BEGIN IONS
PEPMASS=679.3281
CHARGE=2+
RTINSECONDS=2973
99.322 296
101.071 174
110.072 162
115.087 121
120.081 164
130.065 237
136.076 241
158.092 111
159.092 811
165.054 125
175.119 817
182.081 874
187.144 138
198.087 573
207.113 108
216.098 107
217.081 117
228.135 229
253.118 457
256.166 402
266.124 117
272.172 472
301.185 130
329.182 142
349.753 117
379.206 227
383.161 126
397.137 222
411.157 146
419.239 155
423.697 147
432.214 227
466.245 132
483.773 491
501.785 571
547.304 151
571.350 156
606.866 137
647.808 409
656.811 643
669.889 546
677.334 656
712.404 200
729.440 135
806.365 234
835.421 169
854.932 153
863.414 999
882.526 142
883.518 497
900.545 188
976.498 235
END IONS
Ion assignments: 101.07 (immonium Q); 110.07 (immonium H); 136.08 (immonium Y); 159.09 (immonium W); 182.08 (y1); 253.12 (y2); 266.12 (b2); 379.21 (b3); 423.70 (b7-NH3++); 432.21 (b7++); 677.33 (b6); 835.42 (a7); 863.41 (b7); 976.50 (b8)
Candidates:
* HQLPSNWIEAY (99%)
Formula: C63H88N16O18
Error: -3.4 ppm
Bonds covered: 7 of 10
From protein: Clustered mitochondria protein 1 (CLU1, Q03690)
Protein positions: 895-905
Specificity: one end was not made by the enzyme
Stretches of unproven order: H1-Q2, P4-N6

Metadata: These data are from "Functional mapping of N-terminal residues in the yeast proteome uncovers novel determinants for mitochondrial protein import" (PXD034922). Taxonomy: Saccharomyces cerevisiae. The study tests whether N-terminal acetyltransferases NatA, NatB and NatC bind translating ribosomes that make specific sets of proteins, especially mitochondrial precursors for NatC. Protein A-tagged catalytic subunits (Ard1p, Nat3p, Mak3p) were immunoprecipitated by selective translating ribosome affinity purification, with an untagged strain as control. Co-purified proteins were identified by label-free LC-MS/MS in two independent experiments. The sample: strain: BY4741; material: cells; genotype: ARD1-protein A tagged; treatment: bait Ard1p (NatA); extract: IgG affinity purification of translating ribosomes (sel-TRAP). Cleaved with trypsin. Acquisition: HCD on Q Exactive.